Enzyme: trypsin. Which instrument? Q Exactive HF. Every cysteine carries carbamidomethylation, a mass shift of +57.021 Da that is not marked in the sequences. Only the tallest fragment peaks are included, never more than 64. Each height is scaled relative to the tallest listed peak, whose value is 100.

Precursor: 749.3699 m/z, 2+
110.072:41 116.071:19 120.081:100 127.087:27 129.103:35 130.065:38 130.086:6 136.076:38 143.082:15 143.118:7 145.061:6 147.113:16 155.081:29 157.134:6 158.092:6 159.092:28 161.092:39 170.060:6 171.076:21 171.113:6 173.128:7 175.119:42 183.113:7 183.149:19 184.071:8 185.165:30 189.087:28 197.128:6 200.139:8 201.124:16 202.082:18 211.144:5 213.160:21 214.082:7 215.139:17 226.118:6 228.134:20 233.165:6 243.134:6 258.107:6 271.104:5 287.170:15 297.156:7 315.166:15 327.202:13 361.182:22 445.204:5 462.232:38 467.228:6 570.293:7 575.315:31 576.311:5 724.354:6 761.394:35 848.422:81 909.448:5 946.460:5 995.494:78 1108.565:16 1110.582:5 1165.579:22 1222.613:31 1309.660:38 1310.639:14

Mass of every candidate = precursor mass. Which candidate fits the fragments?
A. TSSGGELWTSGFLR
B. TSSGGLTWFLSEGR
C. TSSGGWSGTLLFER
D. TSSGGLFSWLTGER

TSSGGLFSWLTGER, labeled D. Matched b and y fragment ions: 6 for A, 8 for B, 6 for C and 11 for D.

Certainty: almost certain
Peak identities: 120.081 = imm. F, 143.118 = int. GL-CO, 145.061 = int. SG, 158.092 = y1-NH3, 159.092 = imm. W, 161.092 = a2, 171.076 = b2-H2O, 171.113 = int. GL, 175.119 = y1, 184.071 = int. SGG-H2O, 189.087 = b2, 197.128 = int. LT-H2O, 202.082 = int. SGG, 215.139 = int. LT, 228.134 = int. GGL, 258.107 = b3-H2O, 315.166 = int. SGGL, 361.182 = y3, 445.204 = y4-NH3, 462.232 = y4, 575.315 = y5, 761.394 = y6, 848.422 = y7, 995.494 = y8, 1108.565 = y9, 1222.613 = y11, 1309.660 = y12